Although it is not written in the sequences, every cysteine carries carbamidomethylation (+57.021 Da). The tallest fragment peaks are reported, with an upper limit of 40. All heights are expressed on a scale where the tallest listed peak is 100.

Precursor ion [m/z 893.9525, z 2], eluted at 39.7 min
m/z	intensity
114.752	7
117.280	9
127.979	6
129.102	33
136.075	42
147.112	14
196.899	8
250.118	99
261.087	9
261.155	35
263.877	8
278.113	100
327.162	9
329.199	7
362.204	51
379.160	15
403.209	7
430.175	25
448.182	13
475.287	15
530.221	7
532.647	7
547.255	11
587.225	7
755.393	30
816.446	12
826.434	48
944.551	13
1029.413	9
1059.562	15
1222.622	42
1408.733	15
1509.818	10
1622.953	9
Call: NYTSVYDKNNLLTNK
Match probability: 99%
Formula: C78H123N21O27 | Precursor error: +0.4 ppm | Intensity explained: 75% | Bond coverage: 10 of 14 | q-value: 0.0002 | Organism: Homo sapiens
Peak annotations: 129.102 is y1-H2O; 136.075 is immonium Y; 147.112 is y1; 250.118 is a2; 261.087 is b2-NH3; 261.155 is y2; 278.113 is b2; 362.204 is y3; 379.160 is b3; 448.182 is b4-H2O; 475.287 is y4; 547.255 is b5-H2O; 755.393 is y13 2+; 816.446 is y7; 944.551 is y8; 1059.562 is y9; 1222.622 is y10; 1408.733 is y12

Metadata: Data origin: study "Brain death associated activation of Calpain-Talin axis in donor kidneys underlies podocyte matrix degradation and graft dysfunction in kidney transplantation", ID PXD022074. Material from Homo sapiens was analysed. The digestion used trypsin. Instrument = Q Exactive HF.